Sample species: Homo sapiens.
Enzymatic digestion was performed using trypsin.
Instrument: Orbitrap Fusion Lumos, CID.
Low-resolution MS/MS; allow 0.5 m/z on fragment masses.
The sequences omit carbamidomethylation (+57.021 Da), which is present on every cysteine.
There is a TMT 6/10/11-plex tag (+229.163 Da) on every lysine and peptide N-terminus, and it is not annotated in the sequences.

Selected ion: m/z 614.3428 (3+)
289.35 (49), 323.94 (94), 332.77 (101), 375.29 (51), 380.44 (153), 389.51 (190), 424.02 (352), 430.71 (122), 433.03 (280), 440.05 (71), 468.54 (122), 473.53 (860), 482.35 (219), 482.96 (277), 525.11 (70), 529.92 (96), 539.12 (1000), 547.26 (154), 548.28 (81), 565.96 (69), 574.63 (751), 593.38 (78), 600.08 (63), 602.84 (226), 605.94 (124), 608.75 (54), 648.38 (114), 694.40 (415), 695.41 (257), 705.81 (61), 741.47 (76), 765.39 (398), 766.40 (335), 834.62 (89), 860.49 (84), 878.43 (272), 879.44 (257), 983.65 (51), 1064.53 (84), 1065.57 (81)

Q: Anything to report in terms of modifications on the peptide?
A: No, there is none to report.

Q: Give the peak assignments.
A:
b3 2+: 289.35
b4 2+: 332.77
b5 2+: 389.51
y7-H2O 2+: 430.71
b6 2+: 433.03
b7-H2O 2+: 473.53
b7 2+: 482.35
b8-H2O 2+: 529.92
b8 2+: 539.12
y4: 547.26
b9 2+: 574.63
p-H2O 3+: 608.75
b10 2+: 648.38
y5: 694.40
b11 2+: 705.81
y6: 765.39
y7-H2O: 860.49
y7: 878.43
y9: 1064.53

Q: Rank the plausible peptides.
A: PLHSLSVLAFDQER
Conf.: secure, 99%

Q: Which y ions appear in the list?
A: y4, y5, y6, y7 and y9.

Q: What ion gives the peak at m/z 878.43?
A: You are looking at y7 at m/z 878.43, which corresponds to the last 7 residues (LAFDQER), charge 1+.

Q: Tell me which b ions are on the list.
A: b3, b4, b5, b6, b7, b8, b9, b10 and b11.